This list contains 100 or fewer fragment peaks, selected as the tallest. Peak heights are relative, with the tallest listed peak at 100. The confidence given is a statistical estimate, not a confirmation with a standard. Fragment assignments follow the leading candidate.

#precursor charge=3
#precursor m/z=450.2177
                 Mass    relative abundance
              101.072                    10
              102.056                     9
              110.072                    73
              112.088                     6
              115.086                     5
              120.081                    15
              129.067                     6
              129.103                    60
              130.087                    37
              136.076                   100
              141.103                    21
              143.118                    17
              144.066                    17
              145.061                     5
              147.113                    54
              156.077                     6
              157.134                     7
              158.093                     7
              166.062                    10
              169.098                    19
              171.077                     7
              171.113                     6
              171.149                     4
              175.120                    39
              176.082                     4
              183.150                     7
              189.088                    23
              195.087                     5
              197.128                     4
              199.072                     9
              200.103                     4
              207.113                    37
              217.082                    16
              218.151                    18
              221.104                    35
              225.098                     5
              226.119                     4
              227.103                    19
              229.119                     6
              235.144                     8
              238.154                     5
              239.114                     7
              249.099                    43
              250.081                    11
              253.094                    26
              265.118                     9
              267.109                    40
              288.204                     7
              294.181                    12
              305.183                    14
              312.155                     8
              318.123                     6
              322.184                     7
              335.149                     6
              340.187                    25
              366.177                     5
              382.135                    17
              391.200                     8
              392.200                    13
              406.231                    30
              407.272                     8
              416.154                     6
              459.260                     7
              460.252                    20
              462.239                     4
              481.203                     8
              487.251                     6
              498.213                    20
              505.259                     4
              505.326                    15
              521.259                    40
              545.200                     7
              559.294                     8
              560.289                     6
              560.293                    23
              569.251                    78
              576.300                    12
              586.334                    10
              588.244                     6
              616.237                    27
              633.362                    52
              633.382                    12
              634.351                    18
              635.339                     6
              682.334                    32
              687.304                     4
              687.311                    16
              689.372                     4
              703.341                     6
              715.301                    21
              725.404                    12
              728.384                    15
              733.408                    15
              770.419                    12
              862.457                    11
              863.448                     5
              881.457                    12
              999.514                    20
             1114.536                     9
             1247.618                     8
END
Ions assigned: [(147.113, "y1+ +K"), (218.151, "y2+ +A"), (305.183, "y3+ +S"), (406.231, "y4+ +T"), (521.259, "y5+ +D"), (733.408, "y7+ +VI"), (862.457, "y8+ +E"), (999.514, "y9+ +H"), (1114.536, "y10+ +D"), (616.237, "b5+"), (715.301, "b6+ +V"), (129.103, "y1-H2O+"), (130.087, "y1-NH3+"), (207.113, "a2+"), (588.244, "a5+"), (687.311, "a6+"), (366.177, "int. HEV"), (382.135, "int. DHE"), (416.154, "int. YDH"), (481.203, "int. DHEV"), (545.200, "int. YDHE"), (102.056, "imm E"), (110.072, "imm H"), (136.076, "imm Y")]
ID: AYDHEVIDTSAK
Confidence in the match: 99%
Precursor mass error: +0.5 ppm
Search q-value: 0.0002
Protein: Small ribosomal subunit protein uS10 (rpsJ, A0ABY3Z450)
Protein's organism: Streptomyces rimosus
Observed mass: 1347.631 Da

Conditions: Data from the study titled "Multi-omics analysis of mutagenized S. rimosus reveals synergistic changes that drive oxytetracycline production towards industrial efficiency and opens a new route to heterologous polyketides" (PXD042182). Organism of origin: Streptomyces rimosus subsp. rimosus. Recorded for this sample: material: cells. The digesting enzyme was trypsin. Mass spectrometer: Q Exactive HF. The software merged each recognised isotope cluster into one peak at charge 1.